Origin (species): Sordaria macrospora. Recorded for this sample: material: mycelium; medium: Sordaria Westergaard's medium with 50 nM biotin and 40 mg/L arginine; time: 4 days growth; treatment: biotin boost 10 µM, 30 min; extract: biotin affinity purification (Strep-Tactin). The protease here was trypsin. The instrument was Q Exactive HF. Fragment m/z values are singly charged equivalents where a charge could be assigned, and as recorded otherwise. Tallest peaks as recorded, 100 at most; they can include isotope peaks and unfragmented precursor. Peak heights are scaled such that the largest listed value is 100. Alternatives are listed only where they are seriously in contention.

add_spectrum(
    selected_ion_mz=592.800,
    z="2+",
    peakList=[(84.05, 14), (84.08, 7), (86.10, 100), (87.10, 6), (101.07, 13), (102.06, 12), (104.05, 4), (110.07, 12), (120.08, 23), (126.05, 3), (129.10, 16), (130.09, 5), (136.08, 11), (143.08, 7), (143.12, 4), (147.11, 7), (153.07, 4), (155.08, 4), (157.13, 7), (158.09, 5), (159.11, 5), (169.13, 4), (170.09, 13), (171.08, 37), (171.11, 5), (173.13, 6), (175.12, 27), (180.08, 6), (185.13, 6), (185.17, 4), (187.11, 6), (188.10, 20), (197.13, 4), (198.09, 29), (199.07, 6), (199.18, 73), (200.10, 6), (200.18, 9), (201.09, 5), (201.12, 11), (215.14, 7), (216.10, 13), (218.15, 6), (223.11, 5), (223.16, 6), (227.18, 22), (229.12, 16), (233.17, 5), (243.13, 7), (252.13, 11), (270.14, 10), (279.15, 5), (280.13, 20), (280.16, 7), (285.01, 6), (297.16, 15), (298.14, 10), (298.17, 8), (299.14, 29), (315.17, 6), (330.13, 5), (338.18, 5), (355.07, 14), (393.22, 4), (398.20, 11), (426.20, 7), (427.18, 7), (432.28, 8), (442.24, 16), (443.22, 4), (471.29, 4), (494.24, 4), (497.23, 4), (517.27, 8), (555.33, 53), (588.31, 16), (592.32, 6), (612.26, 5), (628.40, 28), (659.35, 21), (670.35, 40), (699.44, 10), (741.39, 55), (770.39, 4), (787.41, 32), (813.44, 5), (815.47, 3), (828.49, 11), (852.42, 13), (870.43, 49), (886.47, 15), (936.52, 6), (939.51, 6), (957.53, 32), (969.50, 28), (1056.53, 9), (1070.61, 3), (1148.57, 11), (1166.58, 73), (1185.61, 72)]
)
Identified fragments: 84.05 = immonium E-H2O, 101.07 = immonium Q, 102.06 = immonium E, 143.08 = a2, 153.07 = b2-H2O, 158.09 = y1-NH3, 171.08 = b2, 175.12 = y1, 299.14 = b3, 398.20 = b4, 517.27 = y5, 588.31 = y6, 659.35 = y7, 770.39 = y8-NH3, 787.41 = y8, 886.47 = y9
Candidates, best first:
#1 (+27.99)-AAQVQAAAEAAR, probable
Formula: C48H81N17O18; Calculated mass: 1183.5945 Da; Intensity explained: 17%; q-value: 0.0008; From protein: 40S ribosomal protein S3 (SMACR_01921, A0A8S8ZF38); Organism: Sordaria macrospora; Observed mass: 1183.585 Da